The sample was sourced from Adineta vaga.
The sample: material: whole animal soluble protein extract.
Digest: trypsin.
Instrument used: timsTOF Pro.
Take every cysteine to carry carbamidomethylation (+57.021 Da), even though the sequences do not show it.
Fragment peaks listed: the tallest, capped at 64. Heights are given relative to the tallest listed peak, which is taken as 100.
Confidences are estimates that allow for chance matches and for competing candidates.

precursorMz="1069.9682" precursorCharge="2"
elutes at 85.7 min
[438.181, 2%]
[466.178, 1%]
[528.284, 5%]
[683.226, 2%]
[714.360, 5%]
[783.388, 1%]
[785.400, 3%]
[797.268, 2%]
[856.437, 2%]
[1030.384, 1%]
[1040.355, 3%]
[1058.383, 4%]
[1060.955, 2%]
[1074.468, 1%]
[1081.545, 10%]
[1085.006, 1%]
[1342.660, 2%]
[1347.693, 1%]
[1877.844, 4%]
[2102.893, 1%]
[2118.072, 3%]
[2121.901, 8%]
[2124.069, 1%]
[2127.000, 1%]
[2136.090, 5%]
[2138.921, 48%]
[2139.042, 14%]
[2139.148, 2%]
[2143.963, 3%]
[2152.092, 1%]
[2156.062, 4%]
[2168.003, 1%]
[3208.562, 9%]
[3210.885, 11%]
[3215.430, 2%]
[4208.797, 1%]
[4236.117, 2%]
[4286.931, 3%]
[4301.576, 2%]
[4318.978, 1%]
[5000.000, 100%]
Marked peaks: [(528.284, "y4"), (714.360, "y5"), (785.400, "y6"), (856.437, "y7"), (1081.545, "y9"), (1342.660, "y12"), (1877.844, "y17"), (466.178, "b4"), (683.226, "b6"), (797.268, "b7"), (1058.383, "b10"), (438.181, "a4"), (1030.384, "a10"), (1060.955, "parent-H2O²⁺"), (2138.921, "parent")]
Rank 1: TCGFGCNGGFPQAAWSFFK (99%)
Molecular formula: C98H131N25O26S2; Calculated mass: 2137.9139 Da; Error: +3.7 ppm; Matched intensity: 34%; Order taken from the database: T1-C2, G3-F4, G5-C6, G8-F10, P11-Q12, S16-K19